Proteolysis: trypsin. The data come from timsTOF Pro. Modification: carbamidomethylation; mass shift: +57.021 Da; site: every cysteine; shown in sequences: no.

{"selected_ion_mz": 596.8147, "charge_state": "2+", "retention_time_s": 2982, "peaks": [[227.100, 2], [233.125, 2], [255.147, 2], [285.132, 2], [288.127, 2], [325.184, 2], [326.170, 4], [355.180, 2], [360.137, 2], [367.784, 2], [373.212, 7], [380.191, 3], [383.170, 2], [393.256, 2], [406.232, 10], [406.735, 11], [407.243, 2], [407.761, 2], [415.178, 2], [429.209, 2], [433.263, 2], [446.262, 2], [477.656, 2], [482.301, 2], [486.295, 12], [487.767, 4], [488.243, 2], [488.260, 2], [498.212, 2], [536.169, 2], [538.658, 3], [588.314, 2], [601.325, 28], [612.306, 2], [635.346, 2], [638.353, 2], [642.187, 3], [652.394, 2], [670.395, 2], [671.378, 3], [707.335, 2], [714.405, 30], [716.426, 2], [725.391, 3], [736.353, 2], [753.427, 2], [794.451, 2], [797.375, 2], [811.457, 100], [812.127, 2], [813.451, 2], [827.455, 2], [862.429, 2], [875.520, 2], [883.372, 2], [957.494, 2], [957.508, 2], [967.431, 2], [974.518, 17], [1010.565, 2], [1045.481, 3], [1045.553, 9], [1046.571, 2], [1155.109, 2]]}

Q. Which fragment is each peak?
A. y3 +TPR 373.212; y4 +L 486.295; y5 +D 601.325; y6 +L 714.405; y7 +P 811.457; y7^2 406.232; y8 +Y 974.518; y8^2 487.767; y9 +A 1045.553; b6 707.335; y8-17 957.494

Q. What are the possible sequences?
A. FAYPLDLTPR
Probability correct: 99%
Close rivals: none close

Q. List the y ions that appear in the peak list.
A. y3, y4, y5, y6, y7, y8 and y9.

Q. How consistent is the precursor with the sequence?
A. Since the calculated m/z is 596.8217, the error works out to -11.7 ppm.

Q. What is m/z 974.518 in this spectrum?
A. That peak, m/z 974.518, is y8: the last 8 residues (YPLDLTPR), charge 1+.

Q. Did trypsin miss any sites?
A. None were missed.